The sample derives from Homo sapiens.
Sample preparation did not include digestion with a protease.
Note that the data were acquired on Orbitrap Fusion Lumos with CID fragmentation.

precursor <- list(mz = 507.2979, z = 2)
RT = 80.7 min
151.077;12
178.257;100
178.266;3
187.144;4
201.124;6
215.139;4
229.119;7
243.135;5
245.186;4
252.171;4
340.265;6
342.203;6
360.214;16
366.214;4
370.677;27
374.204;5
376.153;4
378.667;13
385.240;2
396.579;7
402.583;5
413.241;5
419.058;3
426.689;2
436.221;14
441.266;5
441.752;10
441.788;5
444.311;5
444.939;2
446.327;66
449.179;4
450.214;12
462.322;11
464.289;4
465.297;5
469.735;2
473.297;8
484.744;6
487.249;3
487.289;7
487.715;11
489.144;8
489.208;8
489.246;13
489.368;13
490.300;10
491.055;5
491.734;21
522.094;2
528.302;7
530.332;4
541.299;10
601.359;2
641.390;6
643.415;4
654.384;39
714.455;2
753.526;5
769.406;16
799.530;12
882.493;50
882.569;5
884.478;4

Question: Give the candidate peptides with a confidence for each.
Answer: ILGEQIDLL (almost certain)

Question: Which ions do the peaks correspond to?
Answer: 245.186 is y2 +LL | 360.214 is y3 +D | 473.297 is y4 +I | 601.359 is y5 +Q | 413.241 is b4 | 541.299 is b5 +Q | 654.384 is b6 +I | 769.406 is b7 +D | 882.493 is b8 +L | 342.203 is y3-H2O